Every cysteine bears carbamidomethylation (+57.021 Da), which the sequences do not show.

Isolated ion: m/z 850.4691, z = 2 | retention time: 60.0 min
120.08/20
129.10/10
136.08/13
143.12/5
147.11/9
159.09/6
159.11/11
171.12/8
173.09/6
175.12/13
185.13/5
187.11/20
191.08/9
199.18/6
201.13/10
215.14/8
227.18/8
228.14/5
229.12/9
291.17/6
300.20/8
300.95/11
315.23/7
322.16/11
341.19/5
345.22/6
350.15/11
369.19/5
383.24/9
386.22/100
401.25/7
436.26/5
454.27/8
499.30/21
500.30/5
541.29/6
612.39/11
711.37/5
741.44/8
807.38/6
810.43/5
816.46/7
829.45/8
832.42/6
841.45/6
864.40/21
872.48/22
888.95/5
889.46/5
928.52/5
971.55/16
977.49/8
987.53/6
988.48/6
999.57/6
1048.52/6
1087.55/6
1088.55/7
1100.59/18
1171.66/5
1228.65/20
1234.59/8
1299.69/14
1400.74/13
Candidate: SVLTAQEVMELIPNR
Match confidence: 99%
Also possible: none
Modifications: none | Precursor mass error: +15.4 ppm | Explained intensity: 57% | Backbone bonds with an ion: 12 of 14 | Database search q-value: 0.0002 | From protein: 3-hydroxyacyl-[acyl-carrier-protein] dehydratase FabZ (fabZ, A0AAW9K3A8) | Position in protein: 2-16 | Taxon: Carnobacterium maltaromaticum | Neutral mass: 1698.924 Da
Fragment ions: 175.12 = y1 +R, 386.22 = y3 +PN, 499.30 = y4 +I, 612.39 = y5 +L, 741.44 = y6 +E, 872.48 = y7 +M, 971.55 = y8 +V, 1100.59 = y9 +E, 1228.65 = y10 +Q, 1299.69 = y11 +A, 1400.74 = y12 +T, 187.11 = b2 +SV, 300.20 = b3 +L, 401.25 = b4 +T, 1088.55 = b10, 369.19 = y3-NH3, 383.24 = b4-H2O, 454.27 = b5-H2O, 711.37 = b7-H2O, 159.11 = a2, 173.09 = internal TA, 199.18 = internal LI-CO, 201.13 = internal EV-CO, 215.14 = internal LT, 227.18 = internal LI, 229.12 = internal EV

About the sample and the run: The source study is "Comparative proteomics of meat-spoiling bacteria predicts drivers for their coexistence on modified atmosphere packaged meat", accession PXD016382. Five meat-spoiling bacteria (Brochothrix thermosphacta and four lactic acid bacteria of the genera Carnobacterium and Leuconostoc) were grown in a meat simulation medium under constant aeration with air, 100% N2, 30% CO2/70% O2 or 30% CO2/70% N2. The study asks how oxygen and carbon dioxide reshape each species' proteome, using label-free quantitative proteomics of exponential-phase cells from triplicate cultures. The sample: material: bacterial cells; medium: meat simulation medium; time: exponential growth phase. Digest: trypsin. Setup: Q Exactive HF-X, HCD.